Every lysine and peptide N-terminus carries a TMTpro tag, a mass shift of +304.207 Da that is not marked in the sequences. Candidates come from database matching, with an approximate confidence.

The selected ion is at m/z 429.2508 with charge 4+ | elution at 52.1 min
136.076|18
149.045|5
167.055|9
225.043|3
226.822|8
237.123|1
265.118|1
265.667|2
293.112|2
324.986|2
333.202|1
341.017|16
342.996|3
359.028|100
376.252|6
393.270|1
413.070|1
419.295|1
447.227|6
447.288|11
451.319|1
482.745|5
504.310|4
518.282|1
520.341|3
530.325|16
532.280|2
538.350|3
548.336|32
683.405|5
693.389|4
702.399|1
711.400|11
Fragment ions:
451.319	y1
538.350	y2
447.227	b5^2+
482.745	b6^2+
532.280	b7^2+
520.341	y2-18
Peptide call: RGEMDAVISK, fairly high, 90%
Molecular formula: C61[13C]14H130N16[15N]4O22S | Theoretical neutral mass: 1712.9740 Da | Precursor error: +0.0 ppm | Matched intensity: 7% | Source protein: Gliding motility protein (B9G79_07330, A0A1Z3N7G1) | Residues: 70-79 | Organism: Bdellovibrio bacteriovorus | Precursor neutral mass: 1712.974 Da | Order not shown by the fragments: R1-D5

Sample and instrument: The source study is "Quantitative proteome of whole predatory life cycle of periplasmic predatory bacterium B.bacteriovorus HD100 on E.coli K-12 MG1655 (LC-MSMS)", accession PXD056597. Organism of origin: Bdellovibrio bacteriovorus HD100. Sample conditions: strain: HD100 and K-12 MG1655; material: cell pellet; genotype: wild type; medium: Ca/HEPES buffer. Digestion of the proteins employed trypsin. Spectra from Orbitrap Fusion Lumos.